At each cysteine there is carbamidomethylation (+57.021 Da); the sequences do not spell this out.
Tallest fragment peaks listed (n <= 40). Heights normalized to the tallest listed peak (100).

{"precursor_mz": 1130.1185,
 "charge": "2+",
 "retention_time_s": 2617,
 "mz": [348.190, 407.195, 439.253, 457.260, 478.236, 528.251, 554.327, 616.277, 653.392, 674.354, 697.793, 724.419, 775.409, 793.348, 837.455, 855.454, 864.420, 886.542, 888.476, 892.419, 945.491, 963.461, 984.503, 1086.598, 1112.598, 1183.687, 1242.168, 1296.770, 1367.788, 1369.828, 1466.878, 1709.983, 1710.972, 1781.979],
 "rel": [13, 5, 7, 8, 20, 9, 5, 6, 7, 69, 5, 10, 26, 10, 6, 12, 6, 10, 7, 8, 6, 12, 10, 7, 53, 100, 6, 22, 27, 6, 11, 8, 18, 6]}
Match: YIAMAGGEVALPAEAPVFALLR 0.90
Mods: none; Molecular formula: C105H167N25O28S; Mass error: +4.0 ppm; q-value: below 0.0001; Protein: Adventurous gliding motility protein AglT (aglT, Q1D2U6); Protein positions: 359-380; Species: Myxococcus xanthus
Peaks accounted for:
- 348.190: b3
- 793.348: b8
- 886.542: y8
- 892.419: b9
- 963.461: b10
- 1183.687: y11
- 1296.770: y12
- 1367.788: y13
- 1466.878: y14
- 1709.983: y17

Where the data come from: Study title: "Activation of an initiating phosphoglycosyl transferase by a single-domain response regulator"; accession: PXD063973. Sample species: Myxococcus xanthus DK 1622. Sample details: strain: DK1622 background; material: cells. Proteolytic enzyme: trypsin. Instrument and fragmentation method: Orbitrap Exploris 480, HCD.